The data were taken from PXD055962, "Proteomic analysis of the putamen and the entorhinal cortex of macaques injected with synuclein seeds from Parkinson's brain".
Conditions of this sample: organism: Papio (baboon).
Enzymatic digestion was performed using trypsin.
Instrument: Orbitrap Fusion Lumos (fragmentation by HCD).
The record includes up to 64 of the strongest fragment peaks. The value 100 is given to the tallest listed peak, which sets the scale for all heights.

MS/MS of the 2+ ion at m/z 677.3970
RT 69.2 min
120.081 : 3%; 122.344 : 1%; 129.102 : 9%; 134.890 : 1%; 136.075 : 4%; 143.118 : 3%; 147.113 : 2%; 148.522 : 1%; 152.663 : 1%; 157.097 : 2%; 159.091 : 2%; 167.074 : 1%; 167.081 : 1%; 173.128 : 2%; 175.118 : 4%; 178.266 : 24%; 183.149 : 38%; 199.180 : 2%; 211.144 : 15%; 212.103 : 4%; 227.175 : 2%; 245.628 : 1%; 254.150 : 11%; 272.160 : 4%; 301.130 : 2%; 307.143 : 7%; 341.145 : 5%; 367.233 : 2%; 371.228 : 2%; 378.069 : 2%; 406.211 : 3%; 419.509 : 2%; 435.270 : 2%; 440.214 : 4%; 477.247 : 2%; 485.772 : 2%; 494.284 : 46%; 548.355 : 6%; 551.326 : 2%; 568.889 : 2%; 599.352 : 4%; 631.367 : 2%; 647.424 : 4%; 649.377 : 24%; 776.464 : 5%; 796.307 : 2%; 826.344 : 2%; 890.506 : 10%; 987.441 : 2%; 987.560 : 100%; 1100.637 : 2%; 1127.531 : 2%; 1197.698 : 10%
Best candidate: GVPIPNEVIFIR [99%]
Mods: none
Formula: C64H104N16O16
Monoisotopic mass: 1352.7816 Da
Precursor mass error: -1.6 ppm
Explained intensity: 72%
Bond coverage: 9 of 11
Order not fixed by the main ion series: G1-V2, F10-I11
Fragment matches: 987.560 -> y8 | 494.284 -> y8 2+ | 183.149 -> internal-PI-CO | 211.144 -> internal-PI | 254.150 -> b3 | 1197.698 -> y10 | 890.506 -> y7 | 129.102 -> a2 | 548.355 -> y4 | 776.464 -> y6 | 341.145 -> internal-PNE | 599.352 -> y10 2+ | 647.424 -> y5 | 212.103 -> internal-PN | 440.214 -> internal-PNEV | 175.118 -> y1 | 120.081 -> F immonium | 485.772 -> y8-NH3 2+ | 435.270 -> y3 | 1100.637 -> y9 | 367.233 -> b4 | 157.097 -> b2